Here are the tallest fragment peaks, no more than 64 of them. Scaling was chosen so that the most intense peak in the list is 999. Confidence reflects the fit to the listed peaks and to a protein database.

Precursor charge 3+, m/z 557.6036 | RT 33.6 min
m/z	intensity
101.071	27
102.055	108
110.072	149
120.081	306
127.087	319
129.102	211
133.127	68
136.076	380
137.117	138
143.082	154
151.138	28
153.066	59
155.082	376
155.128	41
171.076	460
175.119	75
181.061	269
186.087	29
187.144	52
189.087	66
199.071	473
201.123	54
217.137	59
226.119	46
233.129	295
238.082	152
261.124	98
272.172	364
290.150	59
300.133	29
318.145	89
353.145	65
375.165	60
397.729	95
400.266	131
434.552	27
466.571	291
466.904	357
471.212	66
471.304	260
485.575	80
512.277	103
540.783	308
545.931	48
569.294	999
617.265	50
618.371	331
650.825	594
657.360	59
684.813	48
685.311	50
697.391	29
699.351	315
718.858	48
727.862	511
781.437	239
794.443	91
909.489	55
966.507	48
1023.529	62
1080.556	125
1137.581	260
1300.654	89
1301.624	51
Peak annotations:
175.119 y1
272.172 y2
400.266 y3
471.304 y4
618.371 y5
781.437 y6
909.489 y7
966.507 y8
1023.529 y9
512.277 y9++
1080.556 y10
540.783 y10++
1137.581 y11
569.294 y11++
1300.654 y12
650.825 y12++
699.351 y13++
466.571 y13+++
727.862 y14++
485.575 y14+++
199.071 b2-H2O
353.145 b4-H2O
102.055 a1
189.087 a2
127.087 int(GP-CO)
155.082 int(GP)
186.087 int(GQ)
233.129 int(PY-CO)
261.124 int(PY)
300.133 int(GGGQ)
318.145 int(GPY)
375.165 int(GPYG)
101.071 immonium Q
120.081 immonium F
136.076 immonium Y
466.904 y13+++ 13C
Shortlist: {"(ac)-SSGPYGGGGQYFAKPR": "99%"}
Modified residues: acetylation on the N-terminus
Formula: C75H107N21O23
Explained intensity: 76%
Species: Homo sapiens
Measured neutral mass: 1669.789 Da

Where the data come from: The sample under study is from Homo sapiens. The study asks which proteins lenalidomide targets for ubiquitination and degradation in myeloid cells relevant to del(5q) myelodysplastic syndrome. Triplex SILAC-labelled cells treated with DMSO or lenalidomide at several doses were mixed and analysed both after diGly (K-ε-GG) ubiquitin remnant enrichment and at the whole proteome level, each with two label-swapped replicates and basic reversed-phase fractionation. Proteins were proteolysed with trypsin. Fragmented by HCD.